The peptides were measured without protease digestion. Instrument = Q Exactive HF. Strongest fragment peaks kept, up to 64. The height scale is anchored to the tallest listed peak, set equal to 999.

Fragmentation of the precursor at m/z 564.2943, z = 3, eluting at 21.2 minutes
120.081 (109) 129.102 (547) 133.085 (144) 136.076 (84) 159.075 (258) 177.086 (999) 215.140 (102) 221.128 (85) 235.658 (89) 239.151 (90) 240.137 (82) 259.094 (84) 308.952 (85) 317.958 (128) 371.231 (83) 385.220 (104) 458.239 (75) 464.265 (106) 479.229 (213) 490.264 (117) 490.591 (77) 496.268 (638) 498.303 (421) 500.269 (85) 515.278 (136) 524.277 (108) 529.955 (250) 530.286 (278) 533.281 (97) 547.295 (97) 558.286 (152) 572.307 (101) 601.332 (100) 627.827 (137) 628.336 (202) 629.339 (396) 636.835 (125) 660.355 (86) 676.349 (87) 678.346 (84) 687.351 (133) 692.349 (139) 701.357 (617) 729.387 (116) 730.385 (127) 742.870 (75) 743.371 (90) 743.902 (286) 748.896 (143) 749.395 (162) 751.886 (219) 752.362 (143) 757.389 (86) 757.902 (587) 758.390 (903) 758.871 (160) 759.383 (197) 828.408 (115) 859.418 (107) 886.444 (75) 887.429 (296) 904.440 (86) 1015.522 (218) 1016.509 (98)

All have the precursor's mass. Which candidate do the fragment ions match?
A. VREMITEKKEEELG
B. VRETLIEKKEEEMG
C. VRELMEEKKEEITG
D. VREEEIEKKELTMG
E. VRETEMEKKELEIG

C
Matched fragment ions of the b and y series: 6 for A, 1 for B, 12 for C, 2 for D and 3 for E.

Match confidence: 99%
Interpreted peaks: b2-NH3++ at 120.081, y2-H2O at 159.075, y2 at 177.086, internal-IT at 215.140, b2-NH3 at 239.151, internal-EE at 259.094, b3 at 385.220, y8-H2O++ at 458.239, b4 at 498.303, internal-KEEI at 500.269, internal-EEKK at 515.278, precursor-H2O+++ at 558.286, b9++ at 572.307, b10-H2O++ at 627.827, b10-H2O++ M+1 at 628.336, b5 at 629.339, b10++ at 636.835, y6 at 676.349, b11-H2O++ at 692.349, b11++ at 701.357, a6 at 730.385, b12-H2O++ at 748.896, b12-NH3++ at 749.395, b12++ at 757.902, b6 at 758.390, b6 M+1 at 759.383, b7 at 887.429, b8 at 1015.522, b8 M+1 at 1016.509